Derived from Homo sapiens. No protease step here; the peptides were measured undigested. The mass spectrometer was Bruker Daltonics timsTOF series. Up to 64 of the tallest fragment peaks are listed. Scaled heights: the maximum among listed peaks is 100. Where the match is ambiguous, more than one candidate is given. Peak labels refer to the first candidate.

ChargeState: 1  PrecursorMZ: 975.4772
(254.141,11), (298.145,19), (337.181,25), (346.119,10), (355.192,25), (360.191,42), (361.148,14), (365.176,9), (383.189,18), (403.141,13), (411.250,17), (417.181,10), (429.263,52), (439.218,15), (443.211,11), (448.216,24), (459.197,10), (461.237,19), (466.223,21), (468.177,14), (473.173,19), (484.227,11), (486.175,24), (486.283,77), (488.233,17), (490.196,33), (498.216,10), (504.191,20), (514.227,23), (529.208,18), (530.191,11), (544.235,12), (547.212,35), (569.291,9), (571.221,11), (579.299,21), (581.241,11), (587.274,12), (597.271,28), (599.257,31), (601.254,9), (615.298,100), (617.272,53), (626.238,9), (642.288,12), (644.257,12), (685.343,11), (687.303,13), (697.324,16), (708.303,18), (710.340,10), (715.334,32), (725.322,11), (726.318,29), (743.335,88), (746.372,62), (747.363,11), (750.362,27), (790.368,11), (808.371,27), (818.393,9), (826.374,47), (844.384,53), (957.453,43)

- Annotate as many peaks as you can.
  [(429.263, "y4"), (486.283, "y5"), (746.372, "y7"), (361.148, "b3"), (490.196, "b4"), (547.212, "b5"), (644.257, "b6"), (743.335, "b7"), (844.384, "b8"), (411.250, "y4-H2O"), (473.173, "b4-NH3"), (529.208, "b5-H2O"), (530.191, "b5-NH3"), (626.238, "b6-H2O"), (725.322, "b7-H2O"), (726.318, "b7-NH3"), (826.374, "b8-H2O"), (715.334, "a7"), (957.453, "precursor-H2O"), (355.192, "int(GPVT)"), (383.189, "int(EGPV)"), (747.363, "y7 isotope")]

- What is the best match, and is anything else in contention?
  TQMEGPVTL
How sure: 99%

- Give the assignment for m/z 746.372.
  The peak at m/z 746.372 belongs to y7, i.e. the last 7 residues (MEGPVTL), charge 1+.

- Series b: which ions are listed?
  b3, b4, b5, b6, b7 and b8.